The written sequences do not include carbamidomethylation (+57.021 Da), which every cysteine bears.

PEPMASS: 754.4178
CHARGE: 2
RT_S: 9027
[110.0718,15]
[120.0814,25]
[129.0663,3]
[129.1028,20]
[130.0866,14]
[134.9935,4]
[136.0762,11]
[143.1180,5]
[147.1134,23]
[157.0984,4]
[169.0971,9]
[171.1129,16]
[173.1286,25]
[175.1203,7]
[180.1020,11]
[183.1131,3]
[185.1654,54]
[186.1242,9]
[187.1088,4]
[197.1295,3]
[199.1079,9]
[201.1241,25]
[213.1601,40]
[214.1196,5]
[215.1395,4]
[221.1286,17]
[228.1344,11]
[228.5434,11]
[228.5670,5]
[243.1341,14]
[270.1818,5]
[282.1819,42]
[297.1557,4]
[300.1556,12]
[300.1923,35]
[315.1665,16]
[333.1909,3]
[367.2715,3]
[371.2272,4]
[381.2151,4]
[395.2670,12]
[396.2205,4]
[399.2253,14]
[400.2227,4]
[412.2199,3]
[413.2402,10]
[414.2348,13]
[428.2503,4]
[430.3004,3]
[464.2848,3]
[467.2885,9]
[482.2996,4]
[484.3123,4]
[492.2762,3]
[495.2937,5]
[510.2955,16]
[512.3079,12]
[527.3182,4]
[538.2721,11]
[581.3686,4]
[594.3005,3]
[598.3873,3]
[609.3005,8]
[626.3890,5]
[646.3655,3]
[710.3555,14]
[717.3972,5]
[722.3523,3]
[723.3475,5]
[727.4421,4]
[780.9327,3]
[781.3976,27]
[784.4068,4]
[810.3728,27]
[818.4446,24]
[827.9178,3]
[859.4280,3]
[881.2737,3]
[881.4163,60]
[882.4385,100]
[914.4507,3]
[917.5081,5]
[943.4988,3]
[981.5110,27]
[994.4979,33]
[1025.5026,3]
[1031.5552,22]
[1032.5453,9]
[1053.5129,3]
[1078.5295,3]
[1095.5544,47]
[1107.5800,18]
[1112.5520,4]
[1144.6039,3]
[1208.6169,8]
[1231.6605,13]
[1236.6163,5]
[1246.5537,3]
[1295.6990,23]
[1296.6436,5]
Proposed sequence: VLSINVTATAM(ox)MIK
Assignment confidence: about even
Other contenders: VLSINVTATAMM(ox)IK (about even)
The site of the modification is ambiguous.
Organism: Mus musculus
Observed mass: 1506.821 Da
Identified fragments (first sequence): {"129.1028": "y1-H2O", "130.0866": "y1-NH3", "147.1134": "y1", "173.1286": "internal LS-CO", "183.1131": "internal LS-H2O", "185.1654": "a2", "186.1242": "internal NV-CO", "201.1241": "internal LS", "213.1601": "b2", "214.1196": "internal NV", "228.1344": "internal IN", "282.1819": "b3-H2O", "297.1557": "internal SIN-H2O", "300.1923": "b3", "315.1665": "internal SIN", "395.2670": "b4-H2O", "414.2348": "internal SINV", "428.2503": "internal LSIN", "510.2955": "b5-NH3", "527.3182": "b5", "538.2721": "y4", "609.3005": "y5", "626.3890": "b6", "710.3555": "y6", "717.3972": "y7-CH4SO", "727.4421": "b7", "781.3976": "y7", "818.4446": "y8-CH4SO", "882.4385": "y8", "917.5081": "y9-CH4SO", "981.5110": "y9", "1031.5552": "y10-CH4SO", "1078.5295": "y10-NH3", "1095.5544": "y10", "1208.6169": "y11"}

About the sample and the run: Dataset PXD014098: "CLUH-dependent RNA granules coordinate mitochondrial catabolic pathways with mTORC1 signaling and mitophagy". Organism of origin: Mus musculus. Sample conditions: material: primary hepatocytes; genotype: liver-specific Cluh knockout. Digestion enzyme: trypsin. Acquired on Q Exactive with HCD.